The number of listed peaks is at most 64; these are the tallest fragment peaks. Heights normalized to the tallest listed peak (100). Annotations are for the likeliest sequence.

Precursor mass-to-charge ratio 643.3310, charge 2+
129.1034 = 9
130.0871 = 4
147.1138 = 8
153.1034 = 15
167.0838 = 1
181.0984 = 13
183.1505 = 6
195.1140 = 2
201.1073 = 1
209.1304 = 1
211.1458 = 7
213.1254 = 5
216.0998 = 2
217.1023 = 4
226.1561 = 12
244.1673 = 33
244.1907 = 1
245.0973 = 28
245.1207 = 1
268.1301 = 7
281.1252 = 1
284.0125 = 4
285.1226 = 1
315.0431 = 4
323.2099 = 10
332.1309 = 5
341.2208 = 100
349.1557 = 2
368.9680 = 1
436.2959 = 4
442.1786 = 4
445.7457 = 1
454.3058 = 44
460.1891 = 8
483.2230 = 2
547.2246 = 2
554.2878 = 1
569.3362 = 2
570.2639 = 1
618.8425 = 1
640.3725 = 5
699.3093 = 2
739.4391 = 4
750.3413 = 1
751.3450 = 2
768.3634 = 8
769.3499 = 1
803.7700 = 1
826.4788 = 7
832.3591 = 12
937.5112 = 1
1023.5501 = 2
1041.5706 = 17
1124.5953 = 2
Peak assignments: 147.1138 [y1 +K]; 244.1673 [y2 +P]; 341.2208 [y3 +P]; 454.3058 [y4 +L]; 569.3362 [y5 +D]; 640.3725 [y6 +A]; 739.4391 [y7 +V]; 826.4788 [y8 +S]; 1041.5706 [y10 +SQ]; 245.0973 [b2 +PM(+15.99)]; 332.1309 [b3 +S]; 460.1891 [b4 +Q]; 547.2246 [b5 +S]; 832.3591 [b8 +VAD]; 129.1034 [y1-H2O]; 130.0871 [y1-NH3]; 226.1561 [y2-H2O]; 323.2099 [y3-H2O]; 436.2959 [y4-H2O]; 937.5112 [y9-NH3]; 1023.5501 [y10-H2O]; 181.0984 [b2-CH4SO]; 268.1301 [b3-CH4SO]; 442.1786 [b4-H2O]; 483.2230 [b5-CH4SO]; 768.3634 [b8-CH4SO]; 217.1023 [a2]; 183.1505 [int LP-CO]; 195.1140 [int PP]; 211.1458 [int LP]; 216.0998 [int SQ]
Top hit: PM(+15.99)SQSVADLPPK, 0.99
Mods: oxidation on M2
Elemental formula: C55H92N14O19S
Monoisotopic mass: 1284.6384 Da
Mass error: +7.0 ppm
Bonds covered: 10 of 11
From protein: G protein-activated inward rectifier potassium channel 1 (KCNJ3, P48549)
Observed mass: 1284.647 Da

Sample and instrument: Sample species: Homo sapiens. Fragmentation | HCD.